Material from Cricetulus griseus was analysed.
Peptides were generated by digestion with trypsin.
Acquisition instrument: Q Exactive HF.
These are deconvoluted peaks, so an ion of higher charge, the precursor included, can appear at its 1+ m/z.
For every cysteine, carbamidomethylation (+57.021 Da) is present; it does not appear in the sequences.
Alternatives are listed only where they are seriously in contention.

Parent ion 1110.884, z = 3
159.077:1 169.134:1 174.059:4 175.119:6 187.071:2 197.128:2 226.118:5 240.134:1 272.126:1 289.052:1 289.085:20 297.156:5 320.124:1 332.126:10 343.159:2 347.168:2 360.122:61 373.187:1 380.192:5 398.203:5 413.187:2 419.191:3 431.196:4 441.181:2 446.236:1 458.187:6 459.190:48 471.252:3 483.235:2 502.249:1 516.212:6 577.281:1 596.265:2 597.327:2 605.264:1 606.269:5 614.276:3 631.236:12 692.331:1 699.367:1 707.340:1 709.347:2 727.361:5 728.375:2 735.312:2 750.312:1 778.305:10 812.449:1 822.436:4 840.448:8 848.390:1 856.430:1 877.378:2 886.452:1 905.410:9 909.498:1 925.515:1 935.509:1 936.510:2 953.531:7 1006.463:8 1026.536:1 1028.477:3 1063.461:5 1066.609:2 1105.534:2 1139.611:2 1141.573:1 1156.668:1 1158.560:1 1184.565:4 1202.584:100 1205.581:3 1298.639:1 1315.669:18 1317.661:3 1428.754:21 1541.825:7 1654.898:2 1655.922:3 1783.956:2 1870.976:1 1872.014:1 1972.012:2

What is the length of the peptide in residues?
Number of residues: 30.

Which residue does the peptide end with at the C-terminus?
It is arginine (R).

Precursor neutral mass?
3329.630 Da, found by subtracting 1.00728 from the m/z and multiplying the difference by 3.

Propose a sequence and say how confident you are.
(ac)-MDAVGDFVWPQATSELILLPVTGLECVGDR
Confidence: 0.99
Lower-ranked matches: none found

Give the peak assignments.
- int TG, 159.08
- int PV-CO, 169.13
- b(1), 174.06
- y(1), 175.12
- int DA, 187.07
- int PV, 197.13
- int PQ, 226.12
- int VGD, 272.13
- b(2), 289.09
- int PQA, 297.16
- int GDF, 320.12
- a(3), 332.13
- int DAVG, 343.16
- y(3), 347.17
- b(3), 360.12
- int PQAT, 398.20
- int VGDF, 419.19
- a(4), 431.20
- b(4)-H2O, 441.18
- y(4), 446.24
- b(4), 459.19
- int WPQA, 483.24
- b(5), 516.21
- int PVTGLE, 597.33
- y(5), 606.27
- int PQATSE, 614.28
- b(6), 631.24
- y(6), 735.31
- a(7), 750.31
- b(7), 778.31
- y(7), 848.39
- b(8), 877.38
- y(8), 905.41
- y(9), 1006.46
- b(9), 1063.46
- y(10), 1105.53
- y(11)-H2O, 1184.57
- y(11), 1202.58
- y(12)-NH3, 1298.64
- y(12), 1315.67
- y(13), 1428.75
- y(14), 1541.83
- y(15), 1654.90
- y(16), 1783.96
- y(17), 1870.98
- y(18), 1972.01

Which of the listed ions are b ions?
b1, b2, b3, b4, b5, b6, b7, b8 and b9.

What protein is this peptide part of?
tRNA (34-2'-O)-methyltransferase regulator WDR6 (Wdr6, A0A8C2MPW1), residues 1 to 30.

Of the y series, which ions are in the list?
y1, y3, y4, y5, y6, y7, y8, y9, y10, y11, y12, y13, y14, y15, y16, y17 and y18.